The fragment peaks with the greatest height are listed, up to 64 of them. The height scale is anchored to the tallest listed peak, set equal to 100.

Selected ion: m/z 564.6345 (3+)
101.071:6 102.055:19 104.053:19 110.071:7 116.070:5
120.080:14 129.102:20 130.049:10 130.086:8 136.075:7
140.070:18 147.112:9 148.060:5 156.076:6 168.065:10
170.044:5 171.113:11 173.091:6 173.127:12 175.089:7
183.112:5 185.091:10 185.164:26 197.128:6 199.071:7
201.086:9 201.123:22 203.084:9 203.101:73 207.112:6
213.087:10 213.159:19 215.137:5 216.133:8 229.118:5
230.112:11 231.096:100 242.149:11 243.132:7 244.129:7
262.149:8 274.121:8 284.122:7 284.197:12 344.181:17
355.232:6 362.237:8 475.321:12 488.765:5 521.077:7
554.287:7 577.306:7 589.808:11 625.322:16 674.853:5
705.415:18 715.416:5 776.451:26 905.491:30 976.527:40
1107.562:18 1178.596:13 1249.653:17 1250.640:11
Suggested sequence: TELVAAMAEATELSKK
Confidence: 99%
Runners-up: none found
Modified residues: none; Molecular formula: C72H126N18O26S; Calculated monoisotopic mass: 1690.8811 Da; Precursor error: +0.3 ppm; Share of listed intensity explained: 78%; Cleavages seen: 12 of 15; Source protein: HU family DNA-binding protein (GXM18_22690, A0ABX6JHC0); Position in protein: 4-19; Protein's organism: Blautia producta; Measured neutral mass: 1690.882 Da
Assignments: {"102.055": "imm(E)", "104.053": "imm(M)", "129.102": "y1-H2O+", "130.086": "y1-NH3+", "147.112": "y1+", "171.113": "int. VA", "173.091": "int. AT", "173.127": "int. LS-CO", "175.089": "int. AM-CO", "183.112": "int. LS-H2O", "185.164": "int. LV-CO", "201.086": "int. AE", "201.123": "int. LS", "203.084": "int. AM", "203.101": "a2+", "213.087": "b2-H2O+", "213.159": "int. LV", "215.137": "int. EL-CO", "216.133": "int. SK", "231.096": "b2+", "242.149": "int. VAA", "243.132": "int. EL", "274.121": "int. AAM", "284.197": "int. LVA", "344.181": "b3+", "355.232": "int. LVAA", "362.237": "y3+", "475.321": "y4+", "488.765": "y9++", "554.287": "y10++", "589.808": "y11++", "625.322": "y12++", "674.853": "y13++", "705.415": "y6+", "776.451": "y7+", "905.491": "y8+", "976.527": "y9+", "1107.562": "y10+", "1178.596": "y11+", "1249.653": "y12+"}

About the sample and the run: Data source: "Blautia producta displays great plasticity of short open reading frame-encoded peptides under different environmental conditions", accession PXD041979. Sample species: Blautia producta ATCC 27340 = DSM 2950. Experimental condition: strain: DSM 2950; genome: CP039126; material: cells; time: exponential phase; medium: YCFA; extract: low-molecular-weight fraction, basic depletion (ACN/TEAB). The protease used was trypsin. The data were collected using HCD fragmentation.